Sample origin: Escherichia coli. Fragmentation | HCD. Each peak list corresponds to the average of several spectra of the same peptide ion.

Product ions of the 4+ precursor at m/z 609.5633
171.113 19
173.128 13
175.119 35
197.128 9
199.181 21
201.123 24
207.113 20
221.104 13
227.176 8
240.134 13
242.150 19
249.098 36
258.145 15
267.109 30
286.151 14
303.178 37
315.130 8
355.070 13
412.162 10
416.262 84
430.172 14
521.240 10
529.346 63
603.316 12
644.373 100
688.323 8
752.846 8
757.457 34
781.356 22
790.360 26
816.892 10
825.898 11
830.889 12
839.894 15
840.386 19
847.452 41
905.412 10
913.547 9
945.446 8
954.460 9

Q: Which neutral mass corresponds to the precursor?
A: It is 2434.224 Da, since (m/z − 1.00728) × 4 gives that value.

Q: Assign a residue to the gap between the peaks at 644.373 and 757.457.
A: The spacing of 113.084 matches leucine or isoleucine (L/I), whose residue mass is 113.084.

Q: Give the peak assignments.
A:
644.373,y5
416.262,y3
529.346,y4
303.178,y2
249.098,b2-H2O
175.119,y1
757.457,y6
267.109,b2
790.360,b13++
781.356,b13-H2O++
199.181,int(II-CO)
242.150,int(IQ)
840.386,b14++ M+1
258.145,int(KE)
839.894,b14++
430.172,b3
286.151,y2-NH3
240.134,int(KE-H2O)
830.889,b14-H2O++
412.162,b3-H2O
913.547,y8
227.176,int(II)
688.323,b11-H2O++
315.130,int(QEG)
752.846,b12-H2O++

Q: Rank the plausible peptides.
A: EHYKEELAQHQEGVLDIIQR
Probability correct: 99%

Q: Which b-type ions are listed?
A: b2, b3, b13 and b14.